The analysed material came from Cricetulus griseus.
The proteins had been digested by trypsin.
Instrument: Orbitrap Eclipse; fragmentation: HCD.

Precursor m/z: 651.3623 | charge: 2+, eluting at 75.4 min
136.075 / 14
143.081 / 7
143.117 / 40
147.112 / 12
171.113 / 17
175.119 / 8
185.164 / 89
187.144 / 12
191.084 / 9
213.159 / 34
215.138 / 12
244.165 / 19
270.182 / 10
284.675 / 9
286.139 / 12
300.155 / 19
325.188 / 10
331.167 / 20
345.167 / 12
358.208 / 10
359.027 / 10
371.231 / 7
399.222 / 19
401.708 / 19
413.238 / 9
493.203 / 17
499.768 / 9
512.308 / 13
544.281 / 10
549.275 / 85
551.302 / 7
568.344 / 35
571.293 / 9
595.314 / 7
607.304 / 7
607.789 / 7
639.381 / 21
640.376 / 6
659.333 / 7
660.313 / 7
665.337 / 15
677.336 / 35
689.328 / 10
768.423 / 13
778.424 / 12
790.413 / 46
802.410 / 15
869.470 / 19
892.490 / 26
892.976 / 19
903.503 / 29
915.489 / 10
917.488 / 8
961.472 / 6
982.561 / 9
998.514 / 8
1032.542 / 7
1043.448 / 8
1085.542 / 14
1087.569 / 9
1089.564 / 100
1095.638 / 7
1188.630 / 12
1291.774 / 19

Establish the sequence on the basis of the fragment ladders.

For the precursor at m/z 651.3623 in charge state 2+, the neutral mass is 1300.710 Da.

Start at 19.018 (water plus a proton) and follow the y series from the C-terminus:
y1 175.119: +156.101 = R
y ion 549.275: +374.156 = an unassigned stretch
y ion 677.336: +128.061 = Q
y ion 790.413: +113.077 = L/I
y ion 903.503: +113.090 = L/I
y ion 1032.542: +129.039 = E
y ion 1089.564: +57.022 = G
y ion 1188.630: +99.066 = V
Difference between MH+ and the last y ion: 113.09 = L/I

b ions in order from the N-terminus, measured from a proton (1.007):
b2 213.159: +212.152 = a gap, perhaps L/I + V
b3 270.182: +57.023 = G
b4 399.222: +129.040 = E
b5 512.308: +113.086 = L/I

These steps get as far as LVGELLQ<gap 374.156>R, leaving the gaps open. Each L may be isoleucine.

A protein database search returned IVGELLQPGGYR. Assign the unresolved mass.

Gap 374.156 -> PGGY (374.159)
The peptide's calculated mass is 1300.714 Da.

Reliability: almost certain
Annotated peaks: 1089.564 (y10); 185.164 (a2); 549.275 (y5); 790.413 (y7); 677.336 (y6); 213.159 (b2); 903.503 (y8); 399.222 (b4); 300.155 (int. GEL); 136.075 (imm. Y); 512.308 (b5); 286.139 (int. VGE); 1188.630 (y11); 270.182 (b3); 413.238 (int. GELL); 175.119 (y1); 1032.542 (y9); 660.313 (y6-NH3)